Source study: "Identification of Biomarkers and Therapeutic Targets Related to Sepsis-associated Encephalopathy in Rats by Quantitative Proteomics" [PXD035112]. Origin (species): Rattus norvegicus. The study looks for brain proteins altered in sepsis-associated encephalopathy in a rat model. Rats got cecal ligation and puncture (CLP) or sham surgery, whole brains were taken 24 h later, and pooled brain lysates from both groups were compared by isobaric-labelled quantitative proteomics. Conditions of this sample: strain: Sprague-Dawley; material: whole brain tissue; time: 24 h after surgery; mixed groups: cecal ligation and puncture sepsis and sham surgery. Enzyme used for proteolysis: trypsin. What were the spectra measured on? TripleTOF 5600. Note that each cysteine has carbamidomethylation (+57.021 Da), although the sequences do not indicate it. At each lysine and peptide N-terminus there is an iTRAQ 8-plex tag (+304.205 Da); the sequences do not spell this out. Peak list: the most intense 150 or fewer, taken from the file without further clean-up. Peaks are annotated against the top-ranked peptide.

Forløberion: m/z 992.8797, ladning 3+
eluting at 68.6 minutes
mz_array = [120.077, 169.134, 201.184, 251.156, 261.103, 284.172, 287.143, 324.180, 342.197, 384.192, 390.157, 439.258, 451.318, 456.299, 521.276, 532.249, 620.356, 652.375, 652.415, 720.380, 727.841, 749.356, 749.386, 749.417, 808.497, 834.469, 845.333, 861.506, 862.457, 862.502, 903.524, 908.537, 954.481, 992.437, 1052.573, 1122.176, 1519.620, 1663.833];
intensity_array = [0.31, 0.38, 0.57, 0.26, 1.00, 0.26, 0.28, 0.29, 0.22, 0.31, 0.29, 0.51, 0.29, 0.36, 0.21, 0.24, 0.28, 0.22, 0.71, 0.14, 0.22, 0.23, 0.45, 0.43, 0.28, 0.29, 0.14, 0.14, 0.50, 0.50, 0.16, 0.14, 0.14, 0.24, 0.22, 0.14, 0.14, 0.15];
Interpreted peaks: 456.30 y4, 652.42 y6 +PV, 808.50 y8 +GV, 1052.57 y10 +ED, 862.46 y24^3, 620.36 b3 +SEV, 749.39 b4 +E, 439.26 y4-17
Match: SEVEIPATVTAFVFEEDGVPVPALR
Match probability: 90%
Mods: only the fixed ones
Chemical formula: C129[13C]7H214N31[15N]O42
Calculated mass: 2975.5799 Da
Precursor error: +12.6 ppm
From protein: Beta-adducin (Add2, Q05764)
Residues: 396-420
Organism: Rattus norvegicus
Neutral mass: 2975.617 Da
Residues the ladder does not order: E2-V3, I5-E15, E16-D17, G18-V19, P20-V21, P22-R25